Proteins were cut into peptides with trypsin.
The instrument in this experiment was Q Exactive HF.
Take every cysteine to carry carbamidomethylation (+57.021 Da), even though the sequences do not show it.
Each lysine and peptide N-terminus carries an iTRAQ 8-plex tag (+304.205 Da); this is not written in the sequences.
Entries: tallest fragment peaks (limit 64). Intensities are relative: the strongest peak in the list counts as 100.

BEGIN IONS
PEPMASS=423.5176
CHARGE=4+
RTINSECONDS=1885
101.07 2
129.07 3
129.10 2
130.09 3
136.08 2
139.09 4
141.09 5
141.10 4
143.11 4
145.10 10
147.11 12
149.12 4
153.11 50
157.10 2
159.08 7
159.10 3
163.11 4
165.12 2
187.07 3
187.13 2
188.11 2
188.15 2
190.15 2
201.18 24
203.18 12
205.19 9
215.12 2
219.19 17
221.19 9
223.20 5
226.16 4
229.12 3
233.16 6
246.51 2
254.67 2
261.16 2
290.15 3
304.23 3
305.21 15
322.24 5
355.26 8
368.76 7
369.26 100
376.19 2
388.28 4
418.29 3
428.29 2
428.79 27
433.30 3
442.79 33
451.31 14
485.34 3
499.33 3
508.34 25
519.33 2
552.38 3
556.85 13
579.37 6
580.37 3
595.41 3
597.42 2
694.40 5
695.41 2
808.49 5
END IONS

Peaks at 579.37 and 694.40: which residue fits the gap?
Gap of 115.03 observed, consistent with residue mass 115.03 for aspartate (D).

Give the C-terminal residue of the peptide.
Lysine, K.

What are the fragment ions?
- 226.16: y1++
- 254.67: y2++
- 305.21: whole tag
- 369.26: b1++
- 376.19: int. FLD
- 433.30: y1-H2O
- 442.79: b2++
- 451.31: y1
- 499.33: b3++
- 508.34: y2
- 556.85: b4++
- 579.37: y3
- 694.40: y4

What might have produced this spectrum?
KFLDAGK, probability 99%

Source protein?
Protein disulfide-isomerase (A0A8C2RAB3), residues 289 to 295 (not unique: other genes encoding it, 2).

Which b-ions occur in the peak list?
b1, b2, b3 and b4.